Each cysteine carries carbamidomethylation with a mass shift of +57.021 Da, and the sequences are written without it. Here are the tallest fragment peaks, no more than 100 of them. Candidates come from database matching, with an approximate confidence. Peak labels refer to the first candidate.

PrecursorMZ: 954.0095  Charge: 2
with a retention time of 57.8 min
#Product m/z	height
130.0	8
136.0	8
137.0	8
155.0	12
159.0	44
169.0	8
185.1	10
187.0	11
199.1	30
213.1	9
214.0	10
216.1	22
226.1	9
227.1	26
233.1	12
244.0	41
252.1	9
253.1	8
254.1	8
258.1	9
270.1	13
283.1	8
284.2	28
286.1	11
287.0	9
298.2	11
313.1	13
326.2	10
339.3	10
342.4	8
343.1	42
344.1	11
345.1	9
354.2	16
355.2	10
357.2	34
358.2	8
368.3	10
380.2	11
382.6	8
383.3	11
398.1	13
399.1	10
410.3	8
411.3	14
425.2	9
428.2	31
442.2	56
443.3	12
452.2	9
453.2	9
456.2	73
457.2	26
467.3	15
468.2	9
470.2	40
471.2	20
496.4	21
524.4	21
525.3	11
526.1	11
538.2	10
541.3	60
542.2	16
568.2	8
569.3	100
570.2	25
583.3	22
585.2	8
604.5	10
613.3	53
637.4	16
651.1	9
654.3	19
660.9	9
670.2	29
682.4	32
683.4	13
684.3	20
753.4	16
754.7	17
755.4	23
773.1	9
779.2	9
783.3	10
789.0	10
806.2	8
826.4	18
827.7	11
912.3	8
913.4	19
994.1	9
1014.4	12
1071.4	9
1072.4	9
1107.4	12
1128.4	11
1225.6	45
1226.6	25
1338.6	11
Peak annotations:
  155.0 y1
  270.1 y2
  398.1 y3
  613.3 y5
  684.3 y6
  755.4 y7
  826.4 y8
  913.4 y9
  1014.4 y10
  1128.4 y11
  1225.6 y12
  1338.6 y13
  227.1 b2
  284.2 b3
  470.2 b4
  569.3 b5
  682.4 b6
  252.1 y2-H2O
  380.2 y3-H2O
  452.2 b4-H2O
  199.1 a2
  442.2 a4
  654.3 a6
  159.0 imm(W)
  570.2 b5 M+1
  683.4 b6 M+1
  1226.6 y12 M+1
Interpretation: ILGWVLPNTSAAASQQDK(+8)
Reliability: 99%
Not ruled out: none close
Molecular formula: C78[13C]6H135N21[15N]2O27; Monoisotopic mass: 1906.0040 Da; Backbone bonds with an ion: 15 of 17; From protein: Nuclear GTP-binding protein NUG1 (NUG1, P40010); Protein positions: 449-466; Organism: Saccharomyces cerevisiae; Residues whose order the peaks leave open: S14-Q15

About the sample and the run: The sample under study is from Saccharomyces cerevisiae. Chromatin pellets in 8 M urea, reduced/alkylated, Benzonase plus LysC then trypsin digestion, C18 desalting; 50 cm C18 nano-LC (nLC1000) on Orbitrap Fusion, HCD/EThcD fragmentation, ion-trap MS/MS, SILAC quantification. Protease used: trypsin. Instrument used: Orbitrap Fusion. Fragmentation used: HCD. MS2 resolution: low (0.5 m/z tolerance).